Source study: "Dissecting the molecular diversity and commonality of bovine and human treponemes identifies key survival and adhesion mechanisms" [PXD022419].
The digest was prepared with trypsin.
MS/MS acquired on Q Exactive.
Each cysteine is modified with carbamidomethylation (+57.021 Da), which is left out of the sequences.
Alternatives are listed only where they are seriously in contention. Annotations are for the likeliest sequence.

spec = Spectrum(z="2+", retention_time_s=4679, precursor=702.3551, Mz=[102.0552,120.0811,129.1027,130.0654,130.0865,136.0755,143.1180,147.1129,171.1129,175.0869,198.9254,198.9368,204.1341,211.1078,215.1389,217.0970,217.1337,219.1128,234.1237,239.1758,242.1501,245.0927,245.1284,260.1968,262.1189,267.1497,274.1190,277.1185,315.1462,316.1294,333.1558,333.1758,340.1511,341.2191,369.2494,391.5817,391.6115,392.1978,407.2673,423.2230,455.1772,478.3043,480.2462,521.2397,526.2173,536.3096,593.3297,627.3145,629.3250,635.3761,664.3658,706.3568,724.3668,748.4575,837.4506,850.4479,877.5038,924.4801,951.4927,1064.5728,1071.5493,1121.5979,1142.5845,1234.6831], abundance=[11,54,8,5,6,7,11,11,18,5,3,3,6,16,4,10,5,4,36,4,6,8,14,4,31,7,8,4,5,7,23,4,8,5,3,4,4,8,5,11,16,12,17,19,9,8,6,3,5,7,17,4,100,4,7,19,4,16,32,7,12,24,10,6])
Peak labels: y1 +K (147.1129), y2 +G (204.1341), y3 +E (333.1758), y4 +F (480.2462), y5 +F (627.3145), y6 +P (724.3668), y7 +I (837.4506), y8 +S (924.4801), y10 +AF (1142.5845), b2 +NF (262.1189), b3 +A (333.1558), y1-18 (129.1027), y1-17 (130.0865), y6-18 (706.3568), b2-17 (245.0927), b3-18 (315.1462), b3-17 (316.1294), a2 (234.1237), PF-28 internal (217.1337), FA internal (219.1128), PF internal (245.1284), FE internal (277.1185), PFF internal (392.1978), PFFE internal (521.2397), imm(E) (102.0552), imm(F) (120.0811)
Plausible peptides: {"NFAFSIPFFEGK": "firm"}
Precursor error: +2.5 ppm
Probable second peptide in the scan: VALGLTWADAFLK/2 at m/z 702.90, with b2 (171.1129), y2 (260.1968), b4 (341.2191), y3 (407.2673), y4 (478.3043), y5 (593.3297), y6 (664.3658), y7 (850.4479), y8 (951.4927), y9 (1064.5728), y10 (1121.5979), y11 (1234.6831)